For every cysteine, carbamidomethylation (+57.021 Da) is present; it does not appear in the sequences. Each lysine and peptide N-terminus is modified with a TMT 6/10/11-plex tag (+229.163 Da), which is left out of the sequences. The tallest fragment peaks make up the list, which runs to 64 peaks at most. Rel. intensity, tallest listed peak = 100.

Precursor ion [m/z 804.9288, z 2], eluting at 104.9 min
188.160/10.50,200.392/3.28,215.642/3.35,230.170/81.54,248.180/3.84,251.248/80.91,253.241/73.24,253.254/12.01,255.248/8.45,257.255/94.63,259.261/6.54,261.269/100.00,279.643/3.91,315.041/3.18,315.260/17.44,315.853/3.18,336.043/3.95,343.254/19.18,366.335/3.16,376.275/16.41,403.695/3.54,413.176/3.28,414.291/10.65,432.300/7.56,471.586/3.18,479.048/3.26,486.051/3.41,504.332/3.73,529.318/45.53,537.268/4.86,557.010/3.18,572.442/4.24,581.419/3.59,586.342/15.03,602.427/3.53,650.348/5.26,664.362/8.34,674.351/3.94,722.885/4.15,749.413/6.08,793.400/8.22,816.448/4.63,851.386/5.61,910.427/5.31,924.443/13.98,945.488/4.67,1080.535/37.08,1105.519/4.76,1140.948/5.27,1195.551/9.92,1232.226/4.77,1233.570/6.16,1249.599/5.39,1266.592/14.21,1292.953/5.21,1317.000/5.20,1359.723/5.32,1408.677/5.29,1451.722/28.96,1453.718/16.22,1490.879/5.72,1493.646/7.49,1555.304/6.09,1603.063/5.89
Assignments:
| m/z | ion |
|---|---|
| 376.28 | y_1 +K |
| 504.33 | y_2 +Q |
| 664.36 | y_3 +C |
| 793.40 | y_4 +E |
| 924.44 | y_5 +M |
| 1080.54 | y_7 +GV |
| 1195.55 | y_8 +N(+0.98) |
| 1266.59 | y_9 +A |
| 343.25 | b_1 +L |
| 414.29 | b_2 +A |
| 529.32 | b_3 +N(+0.98) |
| 586.34 | b_4 +G |
| 816.45 | b_6 +VM |
| 945.49 | b_7 +E |
| 1105.52 | b_8 +C |
| 1233.57 | b_9 +Q |
| 315.26 | a_1 |
| 230.17 | tag ion |
Ranking:
#1 LAN(+0.98)GVMECQK, probability 99%
PTMs: deamidation on N3; Chemical formula: C62[13C]8H119N15[15N]2O21S2; Explained intensity: 35%; Bond coverage: 9 of 9; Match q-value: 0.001; Protein: Alpha-mannosidase (MGAL_10B028265, A0A8B6FCA2); Organism: Mytilus galloprovincialis; Measured neutral mass: 1607.843 Da; Order taken from the database: none

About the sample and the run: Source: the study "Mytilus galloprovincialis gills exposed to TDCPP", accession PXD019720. The material is from Mytilus galloprovincialis. Experimental condition: run type: fraction series; material: gills; mixed conditions: control, solvent control (acetone) and TDCPP 10 µg/L at 7 and 28 days; extract: high pH reversed-phase peptide fraction; fraction: fraction 4. The peptides result from digestion with trypsin. Spectra from LTQ Orbitrap Elite.